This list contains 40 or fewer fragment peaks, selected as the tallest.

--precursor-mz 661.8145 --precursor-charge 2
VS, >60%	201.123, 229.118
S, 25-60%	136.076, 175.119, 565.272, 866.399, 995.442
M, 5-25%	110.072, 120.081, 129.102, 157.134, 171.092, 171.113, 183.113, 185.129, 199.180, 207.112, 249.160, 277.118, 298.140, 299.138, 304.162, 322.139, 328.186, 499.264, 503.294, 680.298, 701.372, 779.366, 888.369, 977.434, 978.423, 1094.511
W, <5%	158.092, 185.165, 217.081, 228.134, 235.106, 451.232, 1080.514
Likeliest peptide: DLVESVDNFER (confidence 99%)
Molecular formula: C56H87N15O22 | Intensity explained: 65% | Bonds covered: 9 of 10 | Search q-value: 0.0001 | From protein: GrpE protein homolog, mitochondrial (grpe, Q9P5U4) | Stretches of unproven order: D1-L2
Fragment assignments:
120.081	imm. F
158.092	y1-17
175.119	y1
201.123	a2
217.081	int(ES)
229.118	b2
277.118	int(FE)
304.162	y2
328.186	b3
451.232	y3
565.272	y4
680.298	y5
779.366	y6
866.399	y7
977.434	y8-18
978.423	y8-17
995.442	y8
1094.511	y9

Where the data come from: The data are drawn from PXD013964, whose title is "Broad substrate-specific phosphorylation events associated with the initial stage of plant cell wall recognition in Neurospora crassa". Species of origin: Neurospora crassa. Conditions of this sample: strain: FGSC 2489; genotype: wild type; medium: Vogel's salts, pre-grown on 2% sucrose; treatment: glucomannodextrins; dose: 2 mM; time: 2 minute. The digesting enzyme was trypsin. The peptides were measured on Q Exactive.